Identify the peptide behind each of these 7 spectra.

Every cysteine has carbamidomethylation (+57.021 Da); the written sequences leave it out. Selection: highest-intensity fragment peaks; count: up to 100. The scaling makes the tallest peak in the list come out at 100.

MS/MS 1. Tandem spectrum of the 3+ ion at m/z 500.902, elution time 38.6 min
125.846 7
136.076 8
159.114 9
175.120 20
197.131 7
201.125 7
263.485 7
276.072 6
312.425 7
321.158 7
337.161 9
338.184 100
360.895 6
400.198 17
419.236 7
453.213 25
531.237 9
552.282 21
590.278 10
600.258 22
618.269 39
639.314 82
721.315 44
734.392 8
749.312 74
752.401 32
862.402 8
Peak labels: 338.184 y2, 639.314 y5, 749.312 b6, 721.315 a6, 618.269 b5, 752.401 y6, 453.213 y3, 600.258 b5-H2O, 552.282 y4, 175.120 y1, 400.198 b3, 590.278 a5, 531.237 b4, 136.076 immonium Y, 862.402 b7, 734.392 y6-H2O, 321.158 y2-NH3, 201.125 internal LS
Rank 1: DRQMSMLSVDYR 99%
Backbone bonds with an ion: 9 of 11
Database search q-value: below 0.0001
Precursor neutral mass: 1499.684 Da

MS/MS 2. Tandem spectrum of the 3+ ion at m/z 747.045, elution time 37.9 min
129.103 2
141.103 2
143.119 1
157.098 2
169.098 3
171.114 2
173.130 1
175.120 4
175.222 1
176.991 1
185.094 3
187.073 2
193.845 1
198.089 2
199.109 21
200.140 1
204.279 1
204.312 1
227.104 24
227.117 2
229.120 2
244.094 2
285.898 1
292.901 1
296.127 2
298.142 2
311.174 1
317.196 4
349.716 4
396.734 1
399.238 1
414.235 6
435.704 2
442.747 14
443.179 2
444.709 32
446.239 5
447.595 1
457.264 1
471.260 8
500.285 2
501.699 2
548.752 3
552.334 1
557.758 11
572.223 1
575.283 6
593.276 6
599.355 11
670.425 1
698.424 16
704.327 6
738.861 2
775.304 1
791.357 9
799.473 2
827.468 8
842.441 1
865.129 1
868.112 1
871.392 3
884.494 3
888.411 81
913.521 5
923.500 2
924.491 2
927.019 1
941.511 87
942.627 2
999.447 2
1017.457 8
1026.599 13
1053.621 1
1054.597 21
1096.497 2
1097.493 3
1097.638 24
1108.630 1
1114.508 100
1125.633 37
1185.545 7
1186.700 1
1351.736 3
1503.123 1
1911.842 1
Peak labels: 1114.508 y10, 941.511 b9, 888.411 y8, 1125.633 b11, 444.709 y8++, 227.104 internal PE, 1097.638 a11, 1054.597 b10, 199.109 internal PE-CO, 698.424 b6, 442.747 b8++, 1026.599 a10, 599.355 b5, 557.758 y10++, 791.357 y7, 827.468 b7, 471.260 b9++, 1017.457 y9, 1185.545 y11, 575.283 y5, 704.327 y6, 593.276 y11++, 414.235 b7++, 913.521 a9, 446.239 y4, 317.196 y3, 349.716 b6++, 175.120 y1, 884.494 b8, 871.392 y8-NH3, 1351.736 b13, 169.098 internal AP, 185.094 internal PS, 548.752 y10-H2O++, 141.103 internal AP-CO, 298.142 internal APE, 1096.497 y10-H2O, 244.094 internal EGG, 799.473 a7, 999.447 y9-H2O, 923.500 b9-H2O, 924.491 b9-NH3, 443.179 internal EPSE, 500.285 b4, 229.120 internal VE, 435.704 y8-H2O++, 157.098 internal PS-CO, 187.073 internal EG, 171.114 internal GL, 143.119 internal GL-CO, 399.238 b3, 572.223 internal PSEEE, 670.425 a6
Rank 1: RLETVVEGGLAPEPSEEEAAR 99%
Backbone bonds with an ion: 17 of 20
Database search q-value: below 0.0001
Precursor neutral mass: 2238.113 Da

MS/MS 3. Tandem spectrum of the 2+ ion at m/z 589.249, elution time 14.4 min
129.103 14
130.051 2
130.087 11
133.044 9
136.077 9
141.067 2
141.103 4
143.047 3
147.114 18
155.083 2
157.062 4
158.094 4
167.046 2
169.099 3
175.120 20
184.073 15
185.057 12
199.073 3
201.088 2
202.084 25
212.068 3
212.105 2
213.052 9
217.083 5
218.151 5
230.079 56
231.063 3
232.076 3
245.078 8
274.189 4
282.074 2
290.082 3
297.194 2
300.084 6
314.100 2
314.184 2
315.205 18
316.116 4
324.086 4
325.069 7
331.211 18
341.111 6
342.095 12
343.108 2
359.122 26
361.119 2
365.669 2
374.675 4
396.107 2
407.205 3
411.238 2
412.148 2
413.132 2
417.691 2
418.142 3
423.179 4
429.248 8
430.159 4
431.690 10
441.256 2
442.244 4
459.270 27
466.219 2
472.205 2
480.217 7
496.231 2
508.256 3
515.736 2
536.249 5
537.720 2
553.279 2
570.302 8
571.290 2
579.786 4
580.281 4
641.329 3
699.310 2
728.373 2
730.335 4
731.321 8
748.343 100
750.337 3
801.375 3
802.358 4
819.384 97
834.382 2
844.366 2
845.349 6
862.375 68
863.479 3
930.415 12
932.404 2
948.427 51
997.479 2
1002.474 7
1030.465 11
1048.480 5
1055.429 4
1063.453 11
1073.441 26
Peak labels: 748.343 y6, 819.384 y7, 230.079 b2, 948.427 y8, 459.270 y4, 359.122 b3, 202.084 a2, 175.120 y1, 331.211 y3, 930.415 y8-H2O, 342.095 b3-NH3, 1063.453 y9, 213.052 b2-NH3, 133.044 immonium C(cam), 245.078 internal DE, 570.302 y5-H2O, 731.321 y6-NH3, 341.111 b3-H2O, 217.083 internal DE-CO, 374.675 y6++, 158.094 y1-NH3, 442.244 y4-NH3, 802.358 y7-NH3, 730.335 y6-H2O, 430.159 b4, 316.116 internal DEA, 274.189 y2, 801.375 y7-H2O, 212.068 b2-H2O, 232.076 internal AC, 290.082 internal CE, 418.142 internal CEQ, 201.088 internal EA, 361.119 internal EAC, 571.290 y5-NH3, 412.148 b4-H2O, 314.184 y3-NH3, 413.132 b4-NH3, 365.669 y6-H2O++, 343.108 internal EAC-H2O, 441.256 y4-H2O
Rank 1: NDEACEQGVR 99%
Backbone bonds with an ion: 8 of 9
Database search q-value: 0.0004
Precursor neutral mass: 1176.483 Da

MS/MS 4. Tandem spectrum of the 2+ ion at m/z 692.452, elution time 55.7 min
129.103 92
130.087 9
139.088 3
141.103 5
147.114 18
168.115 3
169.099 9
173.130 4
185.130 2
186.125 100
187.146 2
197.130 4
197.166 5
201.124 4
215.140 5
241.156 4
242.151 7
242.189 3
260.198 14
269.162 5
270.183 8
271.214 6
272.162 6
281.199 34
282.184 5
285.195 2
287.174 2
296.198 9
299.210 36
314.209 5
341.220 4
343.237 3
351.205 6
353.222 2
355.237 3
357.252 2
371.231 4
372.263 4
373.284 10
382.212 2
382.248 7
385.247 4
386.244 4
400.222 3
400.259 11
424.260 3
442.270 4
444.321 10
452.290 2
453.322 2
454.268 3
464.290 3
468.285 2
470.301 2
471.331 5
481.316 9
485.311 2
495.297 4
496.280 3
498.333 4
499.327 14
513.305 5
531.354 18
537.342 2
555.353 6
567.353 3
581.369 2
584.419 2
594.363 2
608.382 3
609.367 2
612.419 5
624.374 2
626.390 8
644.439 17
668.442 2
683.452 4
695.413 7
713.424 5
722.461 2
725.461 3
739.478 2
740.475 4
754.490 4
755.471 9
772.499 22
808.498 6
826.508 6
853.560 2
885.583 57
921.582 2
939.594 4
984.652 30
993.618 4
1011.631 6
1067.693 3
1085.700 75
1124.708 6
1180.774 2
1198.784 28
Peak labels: 186.125 b2, 129.103 y1-H2O, 1085.700 y10, 885.583 y8, 299.210 b3, 281.199 b3-H2O, 984.652 y9, 1198.784 y11, 772.499 y7, 531.354 y5, 147.114 y1, 644.439 y6, 260.198 y2, 499.327 b5, 400.259 b4, 444.321 y4, 373.284 y3, 130.087 y1-NH3, 755.471 y7-NH3, 169.099 b2-NH3, 481.316 b5-H2O, 242.151 internal LQ, 382.248 b4-H2O, 272.162 internal LSA, 271.214 a3, 1011.631 b10, 1124.708 b11, 215.140 internal IT, 471.331 a5, 282.184 b3-NH3, 314.209 y6-NH3++, 385.247 internal LSAL, 173.130 internal TV-CO, 341.220 internal VLQ, 201.124 internal TV, 740.475 b7, 372.263 a4, 197.130 internal IT-H2O, 993.618 b10-H2O, 442.270 internal TVLQ, 754.490 y7-H2O, 683.452 prec-H2O++, 1067.693 y10-H2O, 355.237 internal LQL, 400.222 internal QLSA, 242.189 y2-H2O, 168.115 b2-H2O, 343.237 internal KIT, 853.560 b8, 185.130 internal AL, 722.461 b7-H2O, 1180.774 y11-H2O, 187.146 internal IT-CO
Rank 1: GKITVLQLSALLK 99%
Backbone bonds with an ion: 11 of 12
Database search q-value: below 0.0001
Precursor neutral mass: 1382.889 Da

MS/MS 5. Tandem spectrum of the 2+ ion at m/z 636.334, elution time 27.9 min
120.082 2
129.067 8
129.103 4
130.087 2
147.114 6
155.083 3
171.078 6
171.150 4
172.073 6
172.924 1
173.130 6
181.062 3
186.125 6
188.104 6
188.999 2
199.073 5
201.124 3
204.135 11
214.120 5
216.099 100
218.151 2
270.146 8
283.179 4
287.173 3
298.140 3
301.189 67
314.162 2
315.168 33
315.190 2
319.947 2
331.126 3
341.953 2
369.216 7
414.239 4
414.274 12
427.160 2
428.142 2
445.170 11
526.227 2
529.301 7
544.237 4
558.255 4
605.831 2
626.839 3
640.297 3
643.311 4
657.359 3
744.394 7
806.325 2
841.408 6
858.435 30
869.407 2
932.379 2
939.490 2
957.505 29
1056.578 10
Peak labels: 216.099 b2, 301.189 y3, 315.168 b3, 858.435 y8, 957.505 y9, 414.274 y4, 204.135 y2, 445.170 internal NSQD, 1056.578 y10, 744.394 y7, 529.301 y5, 147.114 y1, 188.104 a2, 841.408 y8-NH3, 186.125 y2-H2O, 214.120 internal NV, 199.073 b2-NH3, 129.103 y1-H2O, 283.179 y3-H2O, 414.239 b4, 331.126 internal SQD, 298.140 b3-NH3, 155.083 internal PG, 287.173 a3, 657.359 y6, 130.087 y1-NH3, 939.490 y9-H2O
Rank 1: TNVVNSQDLPGK 99%
Backbone bonds with an ion: 10 of 11
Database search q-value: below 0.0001
Precursor neutral mass: 1270.653 Da

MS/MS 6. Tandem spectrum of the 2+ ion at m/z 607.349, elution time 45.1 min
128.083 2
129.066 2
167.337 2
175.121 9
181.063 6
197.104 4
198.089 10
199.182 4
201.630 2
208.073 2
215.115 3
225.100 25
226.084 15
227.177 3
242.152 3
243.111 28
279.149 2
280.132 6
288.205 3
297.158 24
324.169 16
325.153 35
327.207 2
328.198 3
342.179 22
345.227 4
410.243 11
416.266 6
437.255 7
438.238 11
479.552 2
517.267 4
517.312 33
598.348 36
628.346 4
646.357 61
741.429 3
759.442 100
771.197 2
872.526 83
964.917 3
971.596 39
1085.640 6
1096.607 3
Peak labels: 759.442 y7, 872.526 y8, 646.357 y6, 971.596 y9, 598.348 prec-H2O++, 325.153 b3-NH3, 517.312 y5, 243.111 b2, 225.100 b2-H2O, 342.179 b3, 324.169 b3-H2O, 226.084 b2-NH3, 438.238 b4-NH3, 175.121 y1, 437.255 b4-H2O, 1085.640 y10, 416.266 y4, 199.182 internal LL-CO, 345.227 y3, 628.346 y6-H2O, 215.115 a2, 288.205 y2, 227.177 internal LL, 242.152 internal AGL, 741.429 y7-H2O, 328.198 y3-NH3, 327.207 internal NVL, 129.066 internal AG
Rank 1: QNVLLETAGLR 99%
Backbone bonds with an ion: 10 of 10
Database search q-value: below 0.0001
Precursor neutral mass: 1212.683 Da

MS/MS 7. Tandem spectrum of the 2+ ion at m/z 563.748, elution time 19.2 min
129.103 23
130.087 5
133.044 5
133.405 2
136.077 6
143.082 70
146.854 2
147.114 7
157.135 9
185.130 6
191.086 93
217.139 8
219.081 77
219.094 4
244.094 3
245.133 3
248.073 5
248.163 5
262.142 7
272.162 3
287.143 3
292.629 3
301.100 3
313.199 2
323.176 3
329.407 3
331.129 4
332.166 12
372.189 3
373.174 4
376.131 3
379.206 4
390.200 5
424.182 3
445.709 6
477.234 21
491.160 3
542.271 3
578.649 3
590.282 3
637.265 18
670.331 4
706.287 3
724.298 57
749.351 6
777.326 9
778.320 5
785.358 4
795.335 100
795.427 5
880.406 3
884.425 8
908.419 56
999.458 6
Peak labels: 795.335 y7, 191.086 a2, 219.081 b2, 724.298 y6, 908.419 y8, 129.103 y1-H2O, 477.234 y4, 637.265 y5, 332.166 b3, 777.326 y7-H2O, 157.135 internal IA-CO, 217.139 internal MI-CO, 147.114 y1, 262.142 y2, 185.130 internal IA, 445.709 y8-H2O++, 133.044 immonium C(cam), 130.087 y1-NH3, 248.073 internal SC, 390.200 y3, 373.174 y3-NH3, 331.129 internal SQD, 272.162 internal IAS, 491.160 internal CSQD, 706.287 y6-H2O, 244.094 internal QD, 376.131 internal CSQ, 245.133 internal MI, 372.189 y3-H2O
Rank 1: SMIASCSQDK 99%
Backbone bonds with an ion: 8 of 9
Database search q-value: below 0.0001
Precursor neutral mass: 1125.481 Da

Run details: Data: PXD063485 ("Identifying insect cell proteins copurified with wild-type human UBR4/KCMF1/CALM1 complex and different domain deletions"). Taxon: Trichoplusia ni. Sample details: strain: High Five cells; material: purified recombinant human UBR4/KCMF1/CALM1 complex with copurified insect proteins; extract: HisTrap affinity and size-exclusion purification. Enzyme used for proteolysis: trypsin. For these measurements the instrument was Orbitrap Exploris 480 and fragmentation was done by HCD.